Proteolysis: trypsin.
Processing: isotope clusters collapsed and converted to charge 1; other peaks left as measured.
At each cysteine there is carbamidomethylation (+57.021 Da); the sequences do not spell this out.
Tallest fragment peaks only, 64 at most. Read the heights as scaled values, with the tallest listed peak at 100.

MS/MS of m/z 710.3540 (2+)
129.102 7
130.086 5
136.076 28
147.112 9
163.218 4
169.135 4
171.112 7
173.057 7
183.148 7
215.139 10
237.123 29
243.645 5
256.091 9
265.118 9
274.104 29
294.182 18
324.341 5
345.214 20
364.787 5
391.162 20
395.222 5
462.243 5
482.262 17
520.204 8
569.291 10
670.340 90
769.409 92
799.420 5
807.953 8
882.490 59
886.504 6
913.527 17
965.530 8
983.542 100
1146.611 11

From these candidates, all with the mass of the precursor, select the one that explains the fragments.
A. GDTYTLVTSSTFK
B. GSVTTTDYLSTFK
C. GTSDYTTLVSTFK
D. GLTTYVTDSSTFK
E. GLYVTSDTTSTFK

Select A (GDTYTLVTSSTFK). b and y ions matched: 12 for A, 4 for B, 4 for C, 6 for D and 5 for E.

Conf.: confident
Identified fragments: y1 = 147.112, y2 = 294.182, y3 = 395.222, y4 = 482.262, y5 = 569.291, y6 = 670.340, y7 = 769.409, y8 = 882.490, y9 = 983.542, y10 = 1146.611, b2 = 173.057, b3 = 274.104, y1-H2O = 129.102, y1-NH3 = 130.086, y9-H2O = 965.530, b3-H2O = 256.091, b5-H2O = 520.204, internal TL = 215.139, internal TY-CO = 237.123, internal TY = 265.118, imm Y = 136.076